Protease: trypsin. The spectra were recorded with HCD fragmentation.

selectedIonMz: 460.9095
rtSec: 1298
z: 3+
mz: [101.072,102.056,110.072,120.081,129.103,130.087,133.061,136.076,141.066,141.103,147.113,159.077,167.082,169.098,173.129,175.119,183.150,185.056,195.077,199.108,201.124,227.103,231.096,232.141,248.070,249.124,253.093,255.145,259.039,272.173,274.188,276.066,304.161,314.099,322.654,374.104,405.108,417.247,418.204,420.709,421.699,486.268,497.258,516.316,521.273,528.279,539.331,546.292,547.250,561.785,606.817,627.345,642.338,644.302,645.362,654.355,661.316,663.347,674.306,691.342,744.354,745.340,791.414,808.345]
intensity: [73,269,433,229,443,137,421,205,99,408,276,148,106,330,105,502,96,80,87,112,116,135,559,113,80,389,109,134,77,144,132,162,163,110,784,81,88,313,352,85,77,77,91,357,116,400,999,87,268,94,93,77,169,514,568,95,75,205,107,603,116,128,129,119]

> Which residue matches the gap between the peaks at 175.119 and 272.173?
Taking the difference yields 97.054, in agreement with proline (P), residue mass 97.053.

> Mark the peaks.
175.119 y1, 272.173 y2, 539.331 y5, 654.355 y6, 791.414 y7, 606.817 y11(2+), 642.338 y12(2+), 169.098 b2, 421.699 b8(2+), 255.145 y2-NH3, 141.103 a2, 110.072 H immonium

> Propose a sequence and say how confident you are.
PALGNHHDPAVPR
How sure: 99%
Other candidates: nothing close

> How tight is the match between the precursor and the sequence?
The theoretical value, m/z 460.9092, yields a relative error of +0.6 ppm.

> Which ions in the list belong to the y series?
y1, y2, y5, y6, y7, y11 and y12.

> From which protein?
Amyloid beta A4 precursor protein-binding family B member 1-interacting protein (APBB1IP, Q7Z5R6), residues 495 to 507.